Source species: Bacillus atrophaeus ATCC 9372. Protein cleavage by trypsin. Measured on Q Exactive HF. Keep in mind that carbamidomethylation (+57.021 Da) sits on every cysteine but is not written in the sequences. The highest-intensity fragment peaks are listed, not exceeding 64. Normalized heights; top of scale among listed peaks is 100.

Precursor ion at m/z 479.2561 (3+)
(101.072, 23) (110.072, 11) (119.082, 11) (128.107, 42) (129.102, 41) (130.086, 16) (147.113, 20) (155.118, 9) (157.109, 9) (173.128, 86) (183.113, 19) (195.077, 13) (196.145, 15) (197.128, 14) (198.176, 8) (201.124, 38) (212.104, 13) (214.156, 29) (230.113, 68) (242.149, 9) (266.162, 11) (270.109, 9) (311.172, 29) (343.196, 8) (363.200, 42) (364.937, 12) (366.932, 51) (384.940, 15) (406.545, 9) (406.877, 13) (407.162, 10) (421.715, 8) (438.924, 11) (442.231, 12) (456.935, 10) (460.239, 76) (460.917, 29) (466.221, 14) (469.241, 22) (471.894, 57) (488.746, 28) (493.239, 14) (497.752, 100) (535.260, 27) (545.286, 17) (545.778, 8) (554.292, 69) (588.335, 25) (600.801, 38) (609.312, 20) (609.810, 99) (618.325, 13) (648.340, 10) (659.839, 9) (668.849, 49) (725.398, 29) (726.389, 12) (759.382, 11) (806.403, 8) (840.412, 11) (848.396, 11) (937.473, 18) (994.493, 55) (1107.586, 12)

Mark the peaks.
imm(Q) 101.072
imm(H) 110.072
y1-18 129.102
y1-17 130.086
y1 147.113
a2 173.128
b2-18 183.113
b2 201.124
internal TQ-18 212.104
internal QI-28 214.156
internal TQ 230.113
internal QI 242.149
internal HK 266.162
internal GPD 270.109
b3-18 311.172
internal TQI 343.196
y6^2 363.200
y4-18 442.231
y4 460.239
y8^2 469.241
y9-18^2 488.746
y9^2 497.752
y10-18^2 545.286
y10-17^2 545.778
y10^2 554.292
y5 588.335
y11-18^2 609.312
y11-17^2 609.810
y11^2 618.325
y12-18^2 659.839
y12^2 668.849
y6 725.398
y7 840.412
y8 937.473
y9 994.493
y10 1107.586

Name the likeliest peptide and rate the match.
VTQIGPDHKPSEK
Probability correct: 99%

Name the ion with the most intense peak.
m/z 497.752 is labelled y9^2, which refers to the last 9 residues (GPDHKPSEK), charge 2+.

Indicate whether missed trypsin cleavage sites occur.
None were missed.